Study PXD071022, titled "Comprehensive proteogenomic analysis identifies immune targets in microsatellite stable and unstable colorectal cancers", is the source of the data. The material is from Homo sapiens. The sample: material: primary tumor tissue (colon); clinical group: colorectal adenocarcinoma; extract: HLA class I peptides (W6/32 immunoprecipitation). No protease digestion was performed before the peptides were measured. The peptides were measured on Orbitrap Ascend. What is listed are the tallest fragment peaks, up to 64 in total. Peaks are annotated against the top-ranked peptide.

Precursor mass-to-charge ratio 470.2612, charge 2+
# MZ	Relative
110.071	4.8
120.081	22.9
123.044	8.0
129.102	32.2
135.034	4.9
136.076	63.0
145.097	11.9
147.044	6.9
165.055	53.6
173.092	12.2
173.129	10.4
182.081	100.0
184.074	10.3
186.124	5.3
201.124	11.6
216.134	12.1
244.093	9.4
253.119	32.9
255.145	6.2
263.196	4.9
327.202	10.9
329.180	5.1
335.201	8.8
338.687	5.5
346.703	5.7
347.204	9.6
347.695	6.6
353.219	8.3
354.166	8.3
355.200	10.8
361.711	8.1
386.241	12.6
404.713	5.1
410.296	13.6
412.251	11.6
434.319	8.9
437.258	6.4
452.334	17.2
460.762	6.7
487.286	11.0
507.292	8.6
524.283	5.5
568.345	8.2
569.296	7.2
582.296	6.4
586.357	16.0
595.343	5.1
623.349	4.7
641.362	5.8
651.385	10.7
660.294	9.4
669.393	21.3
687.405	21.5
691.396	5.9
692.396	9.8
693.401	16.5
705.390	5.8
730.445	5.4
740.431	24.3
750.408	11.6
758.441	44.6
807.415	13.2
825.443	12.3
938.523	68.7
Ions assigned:
y(1) +Y	182.081
y(2) +A	253.119
y(3) +T	354.166
b(2) +SK	216.134
b(4) +GI	386.241
b(5) +T	487.286
b(6) +V	586.357
b(7) +T	687.405
b(8) +A	758.441
b(3)-H2O	255.145
b(6)-H2O	568.345
b(7)-H2O	669.393
b(7)-H2O++	335.201
b(8)-H2O	740.431
a(8)	730.445
int TA-CO	145.097
int TA	173.092
int TV-CO	173.129
int KG	186.124
int TV	201.124
imm. Y	136.076
Shortlist: {"SKGITVTAY": "99%"}
Monoisotopic mass: 938.5073 Da
Share of listed intensity explained: 47%
Bond coverage: 6 of 8
Order taken from the database: S1-K2, G3-I4